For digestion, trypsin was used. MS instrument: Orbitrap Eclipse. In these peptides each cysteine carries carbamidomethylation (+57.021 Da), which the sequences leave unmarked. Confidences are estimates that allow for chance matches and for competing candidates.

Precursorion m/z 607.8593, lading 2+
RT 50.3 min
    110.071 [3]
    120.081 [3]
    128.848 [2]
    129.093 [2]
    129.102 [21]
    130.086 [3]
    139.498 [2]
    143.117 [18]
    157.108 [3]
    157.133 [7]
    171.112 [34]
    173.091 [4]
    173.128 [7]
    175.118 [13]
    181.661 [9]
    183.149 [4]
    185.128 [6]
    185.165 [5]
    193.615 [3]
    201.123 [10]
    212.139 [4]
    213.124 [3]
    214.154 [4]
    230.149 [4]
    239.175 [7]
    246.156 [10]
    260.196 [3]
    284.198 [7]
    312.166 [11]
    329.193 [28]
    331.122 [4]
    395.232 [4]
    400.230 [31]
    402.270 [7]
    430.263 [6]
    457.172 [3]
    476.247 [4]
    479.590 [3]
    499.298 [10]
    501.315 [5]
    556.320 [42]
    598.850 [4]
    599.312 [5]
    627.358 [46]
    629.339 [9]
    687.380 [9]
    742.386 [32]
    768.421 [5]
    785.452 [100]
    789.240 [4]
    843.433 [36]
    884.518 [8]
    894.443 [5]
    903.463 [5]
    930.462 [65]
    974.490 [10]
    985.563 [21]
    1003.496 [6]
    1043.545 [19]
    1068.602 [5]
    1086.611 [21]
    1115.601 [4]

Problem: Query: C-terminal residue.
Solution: That is arginine (R).

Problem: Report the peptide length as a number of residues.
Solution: A total of 11 residues.

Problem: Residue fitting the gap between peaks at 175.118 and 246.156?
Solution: The spacing of 71.038 matches alanine (A), whose residue mass is 71.037.

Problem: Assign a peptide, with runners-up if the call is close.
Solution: KTTVPLVTEAR
Certainty: 99%
Other candidates: none

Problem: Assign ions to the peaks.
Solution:
ion	m/z
y7+	785.452
y9+	985.563
y10+	1086.611
y1+	175.118
y2+	246.156
y8+	884.518
a4+	402.270
b4+	430.263
y7-NH3+	768.421
y10-H2O+	1068.602
parent-H2O++	598.850
b2-H2O+	212.139
b2+	230.149
y4+	476.247
b2-NH3+	213.124
y1-H2O+	157.108
Probable second peptide in the scan: VALSTDAGVAPGR/2 at m/z 607.33, with b2+ 171.112, b3+ 284.198, y3+ 329.193, y4+ 400.230, y5+ 499.298, y6+ 556.320, y7+ 627.358, y8+ 742.386, y9+ 843.433, y10+ 930.462, y11+ 1043.545